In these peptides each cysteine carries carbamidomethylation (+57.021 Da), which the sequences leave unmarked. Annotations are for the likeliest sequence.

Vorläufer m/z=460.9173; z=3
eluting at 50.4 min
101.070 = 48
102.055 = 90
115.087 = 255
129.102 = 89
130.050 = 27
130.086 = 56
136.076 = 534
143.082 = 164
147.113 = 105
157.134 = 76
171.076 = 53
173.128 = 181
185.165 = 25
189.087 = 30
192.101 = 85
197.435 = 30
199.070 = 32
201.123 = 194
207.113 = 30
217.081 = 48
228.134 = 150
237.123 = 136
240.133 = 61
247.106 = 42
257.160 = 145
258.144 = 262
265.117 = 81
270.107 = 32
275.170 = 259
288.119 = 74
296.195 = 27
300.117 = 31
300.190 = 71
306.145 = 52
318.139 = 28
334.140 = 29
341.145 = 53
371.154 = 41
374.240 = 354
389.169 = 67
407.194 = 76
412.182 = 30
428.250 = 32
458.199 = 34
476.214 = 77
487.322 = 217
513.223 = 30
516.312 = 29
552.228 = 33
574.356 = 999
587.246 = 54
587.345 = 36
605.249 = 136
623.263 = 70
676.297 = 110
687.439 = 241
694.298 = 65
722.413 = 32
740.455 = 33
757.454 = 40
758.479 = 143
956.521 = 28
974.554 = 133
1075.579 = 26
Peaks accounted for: y1 +K at 147.113, y2 +Q at 275.170, y3 +V at 374.240, y4 +L at 487.322, y5 +S at 574.356, y6 +L at 687.439, y7 +A at 758.479, y9 +SE at 974.554, b2 +AA at 143.082, b3 +Y at 306.145, b4 +T at 407.194, b6 +SE at 623.263, b7 +A at 694.298, y1-H2O at 129.102, y1-NH3 at 130.086, y2-H2O at 257.160, y2-NH3 at 258.144, y7-H2O at 740.455, b5-H2O at 476.214, b6-H2O at 605.249, b7-H2O at 676.297, a2 at 115.087, int(TS-H2O) at 171.076, int(LS-CO) at 173.128, int(TS) at 189.087, int(SE-H2O) at 199.070, int(LS) at 201.123, int(SE) at 217.081, int(VQ) at 228.134, int(YT-CO) at 237.123, int(YT-H2O) at 247.106, int(YT) at 265.117, int(SEA-H2O) at 270.107, int(SEA) at 288.119, int(SLV) at 300.190, int(TSEA) at 389.169, int(SLVQ) at 428.250, immonium Q at 101.070, immonium E at 102.055, immonium Y at 136.076
ID: AAYTSEALSLVQK, 99%
Modifications: none
Formula: C61H101N15O21
Monoisotopic mass: 1379.7296 Da
Bonds covered: 10 of 12
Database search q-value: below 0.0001

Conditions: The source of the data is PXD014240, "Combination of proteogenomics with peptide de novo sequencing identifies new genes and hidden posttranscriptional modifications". Species sampled: Sordaria macrospora. The sample: strain: R19027 (wild type); genotype: wild type; genome: PRJNA391581; material: mycelium; time: 7 days; medium: BMM liquid medium; method: trypsin digestion, pH 8. The proteins underwent trypsin digestion.